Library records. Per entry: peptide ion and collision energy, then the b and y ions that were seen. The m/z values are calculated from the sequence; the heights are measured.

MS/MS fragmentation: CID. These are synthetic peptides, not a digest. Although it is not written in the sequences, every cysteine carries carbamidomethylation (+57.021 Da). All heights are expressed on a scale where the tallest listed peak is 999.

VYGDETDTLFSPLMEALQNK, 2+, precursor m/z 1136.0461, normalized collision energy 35
-----
389.214 <30> "y3"
435.187 <10> "b4"
502.298 <100> "y4"
564.230 <30> "b5"
573.336 <140> "y5"
665.278 <30> "b6"
695.874 <20> "y12(2+)"
702.378 <120> "y6"
746.397 <20> "y13(2+)"
780.305 <80> "b7"
803.911 <10> "y14(2+)"
833.419 <160> "y7"
854.435 <30> "y15(2+)"
881.352 <70> "b8"
918.956 <30> "y16(2+)"
946.503 <80> "y8"
976.469 <210> "y17(2+)"
994.436 <260> "b9"
1004.980 <40> "y18(2+)"
1043.555 <949> "y9"
1086.512 <60> "y19(2+)"
1141.505 <20> "b10"
1228.537 <130> "b11"
1277.656 <999> "y11"
1325.590 <20> "b12"
1390.740 <240> "y12"
1438.674 <50> "b13"
1491.788 <170> "y13"
1569.714 <30> "b14"
1606.815 <110> "y14"
1698.757 <30> "b15"
1707.862 <70> "y15"
1769.794 <20> "b16"
1836.905 <20> "y16"
1882.878 <30> "b17"
-----

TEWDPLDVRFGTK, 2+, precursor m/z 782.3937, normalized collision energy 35
-----
231.098 <60> "b2"
417.177 <30> "b3"
452.250 <40> "y4"
516.795 <310> "y9(2+)"
532.204 <240> "b4"
574.309 <60> "y10(2+)"
608.352 <100> "y5"
658.817 <30> "b11(2+)"
667.349 <210> "y11(2+)"
707.420 <410> "y6"
709.341 <40> "b12(2+)"
731.870 <20> "y12(2+)"
742.341 <40> "b6"
822.447 <90> "y7"
857.368 <140> "b7"
935.531 <30> "y8"
956.436 <40> "b8"
1032.584 <999> "y9"
1112.537 <40> "b9"
1147.611 <110> "y10"
1259.605 <10> "b10"
1333.690 <40> "y11"
1417.675 <20> "b12"
-----

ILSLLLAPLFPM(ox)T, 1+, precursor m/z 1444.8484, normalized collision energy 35
-----
511.222 <30> "y4"
540.376 <20> "b5"
653.460 <50> "b6"
721.359 <889> "y6"
724.497 <120> "b7"
792.396 <200> "y7"
821.549 <30> "b8"
905.480 <40> "y8"
934.634 <90> "b9"
1018.564 <30> "y9"
1081.702 <999> "b10"
1131.648 <10> "y10"
1178.755 <10> "b11"
1218.680 <20> "y11"
1325.790 <120> "b12"
-----

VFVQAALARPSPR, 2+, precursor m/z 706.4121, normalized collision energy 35
-----
247.144 <288> "b2"
272.172 <93> "y2"
342.201 <41> "y6(2+)"
346.213 <103> "b3"
359.204 <51> "y3"
398.743 <51> "y7(2+)"
434.262 <72> "y8(2+)"
456.257 <999> "y4"
469.780 <144> "y9(2+)"
474.271 <93> "b4"
527.314 <72> "b10(2+)"
533.809 <144> "y10(2+)"
545.308 <113> "b5"
570.830 <124> "b11(2+)"
583.344 <340> "y11(2+)"
612.358 <165> "y5"
616.345 <144> "b6"
619.356 <41> "b12(2+)"
656.878 <134> "y12(2+)"
683.395 <268> "y6"
729.429 <93> "b7"
796.479 <155> "y7"
800.466 <103> "b8"
867.516 <165> "y8"
938.553 <144> "y9"
956.568 <999> "b9"
1053.620 <41> "b10"
1066.612 <113> "y10"
1140.652 <237> "b11"
1165.680 <103> "y11"
1237.705 <113> "b12"
-----

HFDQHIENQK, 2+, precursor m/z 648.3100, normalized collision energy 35
-----
275.171 <30> "y2"
285.135 <430> "b2"
389.214 <260> "y3"
400.162 <310> "b3"
448.733 <50> "y7(2+)"
454.206 <40> "b7(2+)"
506.246 <20> "y8(2+)"
511.228 <200> "b8(2+)"
518.257 <390> "y4"
528.220 <190> "b4"
575.257 <400> "b9(2+)"
579.781 <679> "y9(2+)"
631.341 <440> "y5"
665.279 <190> "b5"
768.400 <260> "y6"
778.363 <529> "b6"
896.458 <390> "y7"
907.406 <539> "b7"
1011.485 <999> "y8"
1021.449 <200> "b8"
1149.507 <90> "b9"
1158.554 <280> "y9"
-----

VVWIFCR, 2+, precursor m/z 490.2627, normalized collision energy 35
-----
175.119 <70> "y1"
199.144 <240> "b2"
298.155 <10> "y4(2+)"
335.150 <50> "y2"
385.223 <200> "b3"
391.194 <470> "y5(2+)"
440.729 <40> "y6(2+)"
482.218 <559> "y3"
498.307 <60> "b4"
595.302 <220> "y4"
645.376 <30> "b5"
781.381 <999> "y5"
805.407 <110> "b6"
880.450 <20> "y6"
-----

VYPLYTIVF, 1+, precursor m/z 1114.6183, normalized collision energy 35
-----
360.192 <20> "b3"
378.239 <20> "y3"
473.276 <20> "b4"
636.339 <90> "b5"
642.350 <20> "y5"
737.387 <130> "b6"
850.471 <779> "b7"
852.487 <260> "y7"
949.539 <999> "b8"
-----